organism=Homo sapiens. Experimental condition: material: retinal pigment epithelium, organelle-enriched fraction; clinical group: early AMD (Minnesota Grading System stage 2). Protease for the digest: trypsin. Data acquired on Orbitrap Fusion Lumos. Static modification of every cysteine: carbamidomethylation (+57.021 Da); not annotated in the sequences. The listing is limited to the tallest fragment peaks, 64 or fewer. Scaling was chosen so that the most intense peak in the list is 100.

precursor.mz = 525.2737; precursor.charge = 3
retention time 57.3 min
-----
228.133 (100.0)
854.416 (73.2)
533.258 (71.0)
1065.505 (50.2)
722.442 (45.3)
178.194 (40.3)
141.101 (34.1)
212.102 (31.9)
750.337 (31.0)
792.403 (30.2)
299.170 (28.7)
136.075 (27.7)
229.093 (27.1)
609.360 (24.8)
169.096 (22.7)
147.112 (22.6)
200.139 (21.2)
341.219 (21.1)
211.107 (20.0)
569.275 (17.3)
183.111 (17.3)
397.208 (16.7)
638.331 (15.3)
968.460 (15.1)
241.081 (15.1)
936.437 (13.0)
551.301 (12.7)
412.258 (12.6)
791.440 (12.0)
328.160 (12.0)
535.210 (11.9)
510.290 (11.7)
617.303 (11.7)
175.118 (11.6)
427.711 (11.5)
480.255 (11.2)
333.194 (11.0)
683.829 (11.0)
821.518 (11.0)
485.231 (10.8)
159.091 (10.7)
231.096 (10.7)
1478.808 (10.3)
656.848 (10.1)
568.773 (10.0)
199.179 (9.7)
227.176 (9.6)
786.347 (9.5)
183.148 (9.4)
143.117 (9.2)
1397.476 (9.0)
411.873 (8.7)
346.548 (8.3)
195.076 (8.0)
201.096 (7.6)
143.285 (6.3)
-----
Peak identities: 147.112: y1 +K; 854.416: y8; 427.711: y8(2+); 968.460: y9 +N; 1065.505: y10 +P; 533.258: y10(2+); 568.773: y11(2+) +A; 617.303: y12(2+) +P; 411.873: y12(3+); 228.133: b2 +IN; 341.219: b3 +L; 211.107: b2-NH3; 200.139: a2; 136.075: immonium Y
First choice: INLPAPNPD[Dehydrated]HVGGYK
Confidence: moderate, 80%
Runners-up: none in contention
Neutral mass: 1572.799 Da